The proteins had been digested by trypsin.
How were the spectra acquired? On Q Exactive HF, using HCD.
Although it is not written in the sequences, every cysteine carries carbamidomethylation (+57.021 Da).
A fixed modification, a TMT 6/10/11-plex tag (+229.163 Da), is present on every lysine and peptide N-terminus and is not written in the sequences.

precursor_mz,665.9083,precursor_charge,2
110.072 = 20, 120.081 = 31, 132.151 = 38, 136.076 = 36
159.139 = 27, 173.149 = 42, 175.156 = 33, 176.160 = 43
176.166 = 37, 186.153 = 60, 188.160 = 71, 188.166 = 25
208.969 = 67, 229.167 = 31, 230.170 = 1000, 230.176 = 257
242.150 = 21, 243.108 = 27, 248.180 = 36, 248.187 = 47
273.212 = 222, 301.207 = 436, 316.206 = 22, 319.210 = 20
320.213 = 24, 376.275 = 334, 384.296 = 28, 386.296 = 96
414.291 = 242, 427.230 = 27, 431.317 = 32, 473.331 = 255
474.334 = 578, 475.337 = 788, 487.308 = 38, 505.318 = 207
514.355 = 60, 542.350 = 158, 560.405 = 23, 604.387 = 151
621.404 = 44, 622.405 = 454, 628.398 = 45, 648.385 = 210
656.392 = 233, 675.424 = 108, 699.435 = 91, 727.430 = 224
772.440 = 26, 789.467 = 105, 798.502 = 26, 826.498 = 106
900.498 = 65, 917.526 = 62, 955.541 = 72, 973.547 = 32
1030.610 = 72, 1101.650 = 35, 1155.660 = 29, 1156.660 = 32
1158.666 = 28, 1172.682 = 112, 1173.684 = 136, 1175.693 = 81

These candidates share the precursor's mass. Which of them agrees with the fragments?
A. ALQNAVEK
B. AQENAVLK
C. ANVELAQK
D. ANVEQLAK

Choose A, ALQNAVEK.

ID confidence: very strong
Peak labels: 230.170 whole tag, 301.207 b1, 376.275 y1, 414.291 b2, 656.392 b4, 727.430 b5, 273.212 a1, 505.318 y2, 542.350 b3, 604.387 y3, 675.424 y4, 826.498 b6, 789.467 y5, 386.296 a2, 699.435 a5, 1030.610 y7, 955.541 b7, 900.498 y6-NH3, 917.526 y6, 514.355 a3, 628.398 a4, 487.308 y2-H2O, 427.230 internal LQNA, 772.440 y5-NH3, 798.502 a6